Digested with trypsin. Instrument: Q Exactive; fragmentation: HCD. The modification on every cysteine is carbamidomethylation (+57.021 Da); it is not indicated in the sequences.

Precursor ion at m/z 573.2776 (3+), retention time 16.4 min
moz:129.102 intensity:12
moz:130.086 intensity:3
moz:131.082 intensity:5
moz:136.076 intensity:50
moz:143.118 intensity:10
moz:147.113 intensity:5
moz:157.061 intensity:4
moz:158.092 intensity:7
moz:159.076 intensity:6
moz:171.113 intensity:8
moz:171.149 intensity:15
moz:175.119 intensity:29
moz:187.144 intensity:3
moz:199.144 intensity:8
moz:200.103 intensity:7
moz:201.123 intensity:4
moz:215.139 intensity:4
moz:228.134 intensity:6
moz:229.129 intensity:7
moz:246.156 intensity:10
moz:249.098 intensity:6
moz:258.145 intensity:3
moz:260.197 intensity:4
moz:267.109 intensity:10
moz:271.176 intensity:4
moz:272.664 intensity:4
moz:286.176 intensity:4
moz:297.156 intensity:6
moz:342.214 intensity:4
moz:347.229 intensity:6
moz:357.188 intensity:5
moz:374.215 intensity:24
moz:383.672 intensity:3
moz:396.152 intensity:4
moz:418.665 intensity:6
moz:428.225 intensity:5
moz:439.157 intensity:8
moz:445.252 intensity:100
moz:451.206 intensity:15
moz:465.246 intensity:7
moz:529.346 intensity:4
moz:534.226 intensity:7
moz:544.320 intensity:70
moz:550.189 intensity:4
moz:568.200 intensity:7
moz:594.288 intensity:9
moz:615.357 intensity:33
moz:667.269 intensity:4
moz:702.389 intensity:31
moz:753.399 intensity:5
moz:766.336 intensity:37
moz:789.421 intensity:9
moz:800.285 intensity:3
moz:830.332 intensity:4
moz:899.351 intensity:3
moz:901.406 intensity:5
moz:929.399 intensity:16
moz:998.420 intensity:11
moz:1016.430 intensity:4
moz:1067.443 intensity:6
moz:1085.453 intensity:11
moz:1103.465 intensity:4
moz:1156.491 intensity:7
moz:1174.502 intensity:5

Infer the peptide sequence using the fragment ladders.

At charge 3+, a precursor m/z of 573.2776 gives a neutral mass of 1716.811 Da.

Here is the y series, read from the C-terminus and starting from water plus a proton (19.018):
y1 175.119: +156.101 = R
y2 246.156: +71.037 = A
y3 374.215: +128.059 = Q
y4 445.252: +71.037 = A
y5 544.320: +99.068 = V
y6 615.357: +71.037 = A
y7 702.389: +87.032 = S
y8 789.421: +87.032 = S
From the final y ion to the full peptide (MH+): 928.40 = an unassigned stretch

For the b series, read from the N-terminus and start from a proton (1.007):
b2 199.144: +198.137 = tentatively V + V
b4 465.246: +266.102 = possibly E + H
b5 594.288: +129.042 = E
b7 766.336: +172.048 = possibly D + G
b8 929.399: +163.063 = Y
b9 1016.430: +87.031 = S
b10 1103.465: +87.035 = S
b11 1174.502: +71.037 = A

Partial sequence: <gap 198.137><gap 266.102>E<gap 172.048>YSSAVAQAR.

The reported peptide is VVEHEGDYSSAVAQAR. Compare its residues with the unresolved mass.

198.137 Da is VV, whose residues add up to 198.137.
266.102 Da is EH, whose residues add up to 266.102.
172.048 Da is GD, whose residues add up to 172.048.
Whole peptide: calculated 1716.807 Da, measured 1716.811.

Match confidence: very high
Fragment matches: internal SA-CO (131.082), imm. Y (136.076), internal AV-CO (143.118), y1-NH3 (158.092), internal SA (159.076), internal AV (171.113), a2 (171.149), y1 (175.119), b2 (199.144), internal AQ (200.103), y2-NH3 (229.129), y2 (246.156), internal EH-H2O (249.098), internal SAV (258.145), internal EH (267.109), y5^2 (272.664), y3-NH3 (357.188), y3 (374.215), b7^2 (383.672), internal EHE (396.152), y4-NH3 (428.225), internal HEGD (439.157), y4 (445.252), b4 (465.246), y5 (544.320), b5 (594.288), y6 (615.357), y7 (702.389), b7 (766.336), y8 (789.421), a8 (901.406), b8 (929.399), b9-H2O (998.420), b9 (1016.430), b10-H2O (1085.453), b10 (1103.465), b11-H2O (1156.491), b11 (1174.502)